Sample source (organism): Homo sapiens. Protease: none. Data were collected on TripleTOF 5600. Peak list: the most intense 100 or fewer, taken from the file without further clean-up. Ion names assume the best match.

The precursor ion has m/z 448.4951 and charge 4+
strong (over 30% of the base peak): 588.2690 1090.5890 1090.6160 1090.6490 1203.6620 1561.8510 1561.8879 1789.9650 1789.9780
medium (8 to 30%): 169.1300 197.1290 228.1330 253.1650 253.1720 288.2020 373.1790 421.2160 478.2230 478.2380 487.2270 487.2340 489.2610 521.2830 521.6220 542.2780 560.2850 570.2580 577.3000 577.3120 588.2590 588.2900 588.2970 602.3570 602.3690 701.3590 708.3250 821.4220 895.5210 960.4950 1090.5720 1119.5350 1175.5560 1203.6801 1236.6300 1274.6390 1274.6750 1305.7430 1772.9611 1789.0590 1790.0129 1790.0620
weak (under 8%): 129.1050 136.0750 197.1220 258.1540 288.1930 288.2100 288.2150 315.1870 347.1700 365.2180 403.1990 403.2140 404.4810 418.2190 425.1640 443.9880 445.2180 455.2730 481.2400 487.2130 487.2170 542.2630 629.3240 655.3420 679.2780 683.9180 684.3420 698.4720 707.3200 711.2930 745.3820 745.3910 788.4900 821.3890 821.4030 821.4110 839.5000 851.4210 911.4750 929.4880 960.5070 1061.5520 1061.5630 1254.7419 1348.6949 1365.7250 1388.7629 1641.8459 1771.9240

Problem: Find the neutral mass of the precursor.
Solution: Neutral mass: 1789.951 Da; formula: (m/z − 1.00728) × 4.

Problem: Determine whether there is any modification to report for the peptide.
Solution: Modifications to report: none.

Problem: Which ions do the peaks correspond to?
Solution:
| m/z | ion |
|---|---|
| 478.22 | y4 |
| 577.30 | y5 +V |
| 708.33 | y6 +M |
| 821.42 | y7 +I |
| 489.26 | y8^2+ +R |
| 1090.62 | y9 +I |
| 1203.68 | y10 +L |
| 602.36 | y10^2+ |
| 258.15 | b2 +TR |
| 373.18 | b3 +D |
| 487.23 | b4 +N |
| 588.27 | b5 +T |
| 701.36 | b6 +L |
| 560.29 | y5-NH3 |
| 960.50 | y8-NH3 |
| 570.26 | b5-H2O |
| 684.34 | b6-NH3 |
| 443.99 | precursor-H2O^4+ |

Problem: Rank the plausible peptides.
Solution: TRDNTLIRIMVSRSE (99%)

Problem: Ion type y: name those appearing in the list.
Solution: y4, y5, y6, y7, y8, y9 and y10.

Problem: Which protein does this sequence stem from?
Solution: Annexin A6 (ANXA6, P08133), residues 269 to 283.

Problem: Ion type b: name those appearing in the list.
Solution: b2, b3, b4, b5 and b6.

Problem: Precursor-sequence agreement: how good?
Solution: m/z (calc) = 448.4940; error = +2.5 ppm.